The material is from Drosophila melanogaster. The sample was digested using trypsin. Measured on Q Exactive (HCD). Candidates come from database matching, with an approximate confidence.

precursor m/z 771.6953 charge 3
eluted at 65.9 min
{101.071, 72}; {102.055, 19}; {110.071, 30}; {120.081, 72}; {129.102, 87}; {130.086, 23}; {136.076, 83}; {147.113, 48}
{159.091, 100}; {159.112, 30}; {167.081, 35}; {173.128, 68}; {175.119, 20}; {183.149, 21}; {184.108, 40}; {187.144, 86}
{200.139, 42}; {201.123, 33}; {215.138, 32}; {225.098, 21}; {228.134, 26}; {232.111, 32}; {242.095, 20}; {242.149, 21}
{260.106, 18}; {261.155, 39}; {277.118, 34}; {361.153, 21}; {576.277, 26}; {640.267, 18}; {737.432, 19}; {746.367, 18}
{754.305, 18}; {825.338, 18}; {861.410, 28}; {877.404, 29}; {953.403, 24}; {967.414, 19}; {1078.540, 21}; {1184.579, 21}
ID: SHSEAQNAQLQEIMDNLEQK
Chance of being right: 0.90
Modifications: none
Calculated mass: 2312.0703 Da
Precursor error: -2.7 ppm
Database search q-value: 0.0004
Measured neutral mass: 2312.064 Da
Order not fixed by the main ion series: S1-H2, S3-Q6, L10-I13, D15-Q19
Annotated peaks:
{101.071, 72} (imm. Q); {102.055, 19} (imm. E); {110.071, 30} (imm. H); {120.081, 72} (?); {129.102, 87} (y1-18); {130.086, 23} (y1-17); {136.076, 83} (?); {147.113, 48} (y1)
{159.091, 100} (?); {159.112, 30} (?); {167.081, 35} (?); {173.128, 68} (?); {175.119, 20} (?); {183.149, 21} (?); {184.108, 40} (?); {187.144, 86} (?)
{200.139, 42} (?); {201.123, 33} (?); {215.138, 32} (?); {225.098, 21} (b2); {228.134, 26} (?); {232.111, 32} (?); {242.095, 20} (?); {242.149, 21} (?)
{260.106, 18} (?); {261.155, 39} (?); {277.118, 34} (?); {361.153, 21} (?); {576.277, 26} (?); {640.267, 18} (b6); {737.432, 19} (?); {746.367, 18} (y6)
{754.305, 18} (b7); {825.338, 18} (b8); {861.410, 28} (?); {877.404, 29} (y7); {953.403, 24} (b9); {967.414, 19} (?); {1078.540, 21} (?); {1184.579, 21} (?)